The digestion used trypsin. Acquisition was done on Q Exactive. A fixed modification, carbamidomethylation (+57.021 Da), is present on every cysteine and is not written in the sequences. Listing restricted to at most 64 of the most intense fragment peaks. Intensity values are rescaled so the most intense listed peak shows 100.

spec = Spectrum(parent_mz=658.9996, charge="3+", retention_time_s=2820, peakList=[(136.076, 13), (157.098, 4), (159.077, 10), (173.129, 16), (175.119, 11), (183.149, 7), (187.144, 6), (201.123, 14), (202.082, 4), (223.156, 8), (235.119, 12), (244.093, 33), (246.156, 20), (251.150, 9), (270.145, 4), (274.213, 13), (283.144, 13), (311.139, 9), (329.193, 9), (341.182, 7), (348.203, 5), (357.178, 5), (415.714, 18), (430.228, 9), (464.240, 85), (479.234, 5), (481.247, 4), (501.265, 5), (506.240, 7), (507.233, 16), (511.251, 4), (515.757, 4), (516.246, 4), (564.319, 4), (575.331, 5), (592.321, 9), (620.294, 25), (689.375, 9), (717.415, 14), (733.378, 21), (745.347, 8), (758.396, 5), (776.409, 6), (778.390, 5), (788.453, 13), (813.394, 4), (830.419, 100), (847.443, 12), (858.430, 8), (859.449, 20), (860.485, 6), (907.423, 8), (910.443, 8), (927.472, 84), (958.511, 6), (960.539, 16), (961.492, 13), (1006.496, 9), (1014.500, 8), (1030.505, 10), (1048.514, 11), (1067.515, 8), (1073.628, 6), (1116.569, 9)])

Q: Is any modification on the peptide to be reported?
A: Negative.

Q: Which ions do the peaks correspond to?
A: y7 (830.419), y8^2 (464.240), y8 (927.472), y2 (246.156), y7^2 (415.714), b5 (507.233), b9 (961.492), internal-PH (235.119), b8 (847.443), b10 (1048.514), y1 (175.119), b2 (159.077), b10-18 (1030.505), internal-HI (251.150), internal-PHILNN (689.375), internal-HI-28 (223.156), y8-17 (910.443), y9 (1014.500), y4 (506.240), internal-PHI (348.203), internal-PHILN (575.331), a5 (479.234), b9^2 (481.247), b10-18^2 (515.757), y7-17 (813.394), internal-SN (202.082), b10-17^2 (516.246)

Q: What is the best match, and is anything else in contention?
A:
1) ASNPHILNNSPPLNMEAR: 99%

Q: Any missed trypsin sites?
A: No missed cleavages.

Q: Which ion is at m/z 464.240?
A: The ion at m/z 464.240 is y8^2, corresponding to the last 8 residues (PPLNMEAR), charge 2+.

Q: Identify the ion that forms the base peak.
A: Assignment for m/z 830.419: y7, i.e. the last 7 residues (PLNMEAR), charge 1+.